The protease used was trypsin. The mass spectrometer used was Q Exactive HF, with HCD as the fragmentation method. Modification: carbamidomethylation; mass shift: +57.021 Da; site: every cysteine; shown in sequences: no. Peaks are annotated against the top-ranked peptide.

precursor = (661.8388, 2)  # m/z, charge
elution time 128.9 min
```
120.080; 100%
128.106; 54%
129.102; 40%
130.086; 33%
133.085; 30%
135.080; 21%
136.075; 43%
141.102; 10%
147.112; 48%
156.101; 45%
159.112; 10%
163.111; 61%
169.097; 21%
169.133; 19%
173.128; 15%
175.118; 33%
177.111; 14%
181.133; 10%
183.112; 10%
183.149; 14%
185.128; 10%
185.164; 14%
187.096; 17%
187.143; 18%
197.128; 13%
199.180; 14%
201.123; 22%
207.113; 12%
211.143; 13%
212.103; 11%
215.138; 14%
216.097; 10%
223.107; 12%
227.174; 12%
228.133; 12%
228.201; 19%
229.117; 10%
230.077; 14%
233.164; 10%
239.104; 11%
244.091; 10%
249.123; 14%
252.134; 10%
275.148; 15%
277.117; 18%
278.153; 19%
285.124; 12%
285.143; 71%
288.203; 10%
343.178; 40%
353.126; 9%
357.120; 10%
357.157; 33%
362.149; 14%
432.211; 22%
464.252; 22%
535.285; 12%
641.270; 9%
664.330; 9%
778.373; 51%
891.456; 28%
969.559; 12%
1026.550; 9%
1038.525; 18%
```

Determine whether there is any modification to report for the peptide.
Yes, list acetylation on the N-terminus.

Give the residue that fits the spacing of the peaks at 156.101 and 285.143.
Observed difference: 129.042. Matching residue: glutamate (E). Residue mass: 129.043.

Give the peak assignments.
immonium F = 120.080, b(2) = 285.143, a(1) = 128.106, y(7) = 778.373, y(1) = 147.112, b(1) = 156.101, y(1)-H2O = 129.102, y(1)-NH3 = 130.086, y(8) = 891.456, y(4) = 464.252, b(3) = 432.211, y(2) = 278.153, y(9) = 1038.525, y(5) = 535.285, y(6) = 664.330

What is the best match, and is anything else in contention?
(+42.01)-IEFLNEASVMK
P(correct): 0.90

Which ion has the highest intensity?
You are looking at immonium F at m/z 120.080, which corresponds to the immonium ion of phenylalanine.

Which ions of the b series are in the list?
b1, b2 and b3.

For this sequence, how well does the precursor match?
Calc. m/z 661.8367, error +3.2 ppm.